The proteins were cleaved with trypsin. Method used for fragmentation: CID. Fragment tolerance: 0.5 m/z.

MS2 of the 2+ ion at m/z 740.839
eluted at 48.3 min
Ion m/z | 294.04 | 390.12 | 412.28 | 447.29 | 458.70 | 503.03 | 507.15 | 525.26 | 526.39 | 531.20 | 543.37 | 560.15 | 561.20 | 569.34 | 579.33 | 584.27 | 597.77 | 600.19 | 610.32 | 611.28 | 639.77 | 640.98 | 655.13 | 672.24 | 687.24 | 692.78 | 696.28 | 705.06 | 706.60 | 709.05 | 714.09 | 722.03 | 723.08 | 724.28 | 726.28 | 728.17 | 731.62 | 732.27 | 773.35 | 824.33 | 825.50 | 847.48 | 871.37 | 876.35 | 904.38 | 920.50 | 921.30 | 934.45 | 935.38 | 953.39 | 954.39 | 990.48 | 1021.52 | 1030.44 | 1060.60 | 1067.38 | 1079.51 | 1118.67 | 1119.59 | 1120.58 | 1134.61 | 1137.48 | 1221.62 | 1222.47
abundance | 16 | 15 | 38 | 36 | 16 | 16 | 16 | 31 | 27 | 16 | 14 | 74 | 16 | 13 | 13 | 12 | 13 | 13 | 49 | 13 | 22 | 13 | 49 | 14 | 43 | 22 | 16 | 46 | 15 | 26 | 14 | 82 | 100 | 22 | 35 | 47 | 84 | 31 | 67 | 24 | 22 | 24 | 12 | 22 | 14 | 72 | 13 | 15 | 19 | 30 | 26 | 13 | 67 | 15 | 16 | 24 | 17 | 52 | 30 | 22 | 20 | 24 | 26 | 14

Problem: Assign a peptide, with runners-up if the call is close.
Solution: TGTAETFYYGTNR - secure, 99%

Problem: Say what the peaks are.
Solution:
y3 390.12
y4 447.29
b6-H2O 543.37
y5 610.32
y5+i 611.28
precursor-H2O^2 731.62
y6 773.35
b8 871.37
y7 920.50
y7+i 921.30
y8 1021.52
y10 1221.62
y10+i 1222.47